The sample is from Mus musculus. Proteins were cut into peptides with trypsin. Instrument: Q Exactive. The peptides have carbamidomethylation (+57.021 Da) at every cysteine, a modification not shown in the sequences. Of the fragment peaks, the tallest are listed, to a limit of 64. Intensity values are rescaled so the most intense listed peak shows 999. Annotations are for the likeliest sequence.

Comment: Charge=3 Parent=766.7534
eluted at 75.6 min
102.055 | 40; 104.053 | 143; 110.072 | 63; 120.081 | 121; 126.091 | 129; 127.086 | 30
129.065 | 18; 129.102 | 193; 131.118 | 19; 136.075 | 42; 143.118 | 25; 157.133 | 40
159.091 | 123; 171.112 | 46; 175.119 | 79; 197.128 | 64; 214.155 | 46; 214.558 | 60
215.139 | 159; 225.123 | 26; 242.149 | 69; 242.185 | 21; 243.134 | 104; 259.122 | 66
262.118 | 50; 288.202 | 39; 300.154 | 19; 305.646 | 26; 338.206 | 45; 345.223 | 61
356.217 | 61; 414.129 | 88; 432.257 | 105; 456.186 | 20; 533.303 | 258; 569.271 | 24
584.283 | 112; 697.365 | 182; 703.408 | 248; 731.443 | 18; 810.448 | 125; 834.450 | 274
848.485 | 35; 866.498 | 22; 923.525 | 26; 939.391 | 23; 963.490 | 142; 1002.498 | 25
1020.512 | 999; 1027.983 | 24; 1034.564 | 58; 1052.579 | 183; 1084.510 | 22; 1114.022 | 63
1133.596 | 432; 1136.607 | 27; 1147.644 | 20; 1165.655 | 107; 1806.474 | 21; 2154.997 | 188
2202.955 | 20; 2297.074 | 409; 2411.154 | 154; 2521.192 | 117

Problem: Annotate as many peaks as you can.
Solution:
| m/z | ion |
|---|---|
| 175.119 | y1 |
| 288.202 | y2 |
| 345.223 | y3 |
| 432.257 | y4 |
| 533.303 | y5 |
| 703.408 | y6 |
| 834.450 | y7 |
| 963.490 | y8 |
| 1020.512 | y9 |
| 1133.596 | y10 |
| 243.134 | b2 |
| 356.217 | b3 |
| 866.498 | b8 |
| 1052.579 | b9 |
| 1165.655 | b10 |
| 1002.498 | y9-H2O |
| 225.123 | b2-H2O |
| 338.206 | b3-H2O |
| 848.485 | b8-H2O |
| 1034.564 | b9-H2O |
| 1147.644 | b10-H2O |
| 102.055 | a1 |
| 215.139 | a2 |
| 171.112 | LG internal |
| 242.185 | LK internal |
| 300.154 | LGE internal |
| 456.186 | GPDW internal |
| 104.053 | immonium M |
| 126.091 | immonium K(ac)-NH3 |
| 143.118 | immonium K(ac) |
| 159.091 | immonium W |

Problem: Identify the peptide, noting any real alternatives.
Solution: EILLKGPDWILGEMK[Acetyl]TSGLR
Assignment confidence: 0.99

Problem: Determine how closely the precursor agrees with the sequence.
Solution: We calculate m/z 766.7557, so the error is -3.0 ppm.

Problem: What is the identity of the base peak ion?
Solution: Assignment for m/z 1020.512: y9, i.e. the last 9 residues (GEMKTSGLR), charge 1+.

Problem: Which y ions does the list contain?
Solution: y1, y2, y3, y4, y5, y6, y7, y8, y9 and y10.

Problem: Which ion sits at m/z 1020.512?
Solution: For m/z 1020.512, the assignment is y9: the last 9 residues (GEMKTSGLR), charge 1+.